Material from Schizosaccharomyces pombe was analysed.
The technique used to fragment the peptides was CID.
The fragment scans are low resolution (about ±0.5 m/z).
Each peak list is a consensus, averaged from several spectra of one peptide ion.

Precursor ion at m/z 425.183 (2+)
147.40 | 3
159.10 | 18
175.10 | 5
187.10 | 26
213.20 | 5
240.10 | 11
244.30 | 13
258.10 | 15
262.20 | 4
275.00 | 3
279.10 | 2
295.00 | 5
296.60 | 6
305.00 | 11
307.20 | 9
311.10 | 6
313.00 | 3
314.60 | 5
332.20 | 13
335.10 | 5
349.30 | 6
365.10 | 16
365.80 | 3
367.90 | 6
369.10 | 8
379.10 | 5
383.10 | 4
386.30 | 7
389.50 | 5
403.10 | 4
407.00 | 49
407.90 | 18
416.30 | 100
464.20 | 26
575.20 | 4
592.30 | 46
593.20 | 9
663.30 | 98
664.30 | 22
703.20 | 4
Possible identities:
* DAAQDSDK [0.99]
Modifications: none
Formula: C32H52N10O17
Matched intensity: 68%
Cleavages seen: 6 of 7
Source protein: Putative protein disulfide-isomerase C1F5.02 (SPAC1F5.02, Q10057)
Fragment matches:
  262.20 y2 +DK
  349.30 y3 +S
  464.20 y4 +D
  592.30 y5 +Q
  663.30 y6 +A
  187.10 b2 +DA
  258.10 b3 +A
  386.30 b4 +Q
  703.20 b7 +DSD
  575.20 y5-NH3
  240.10 b3-H2O
  369.10 b4-NH3
  159.10 a2
  332.20 y3-NH3 or y6++
  416.30 parent-H2O++
  593.20 y5 M+1
  664.30 y6 M+1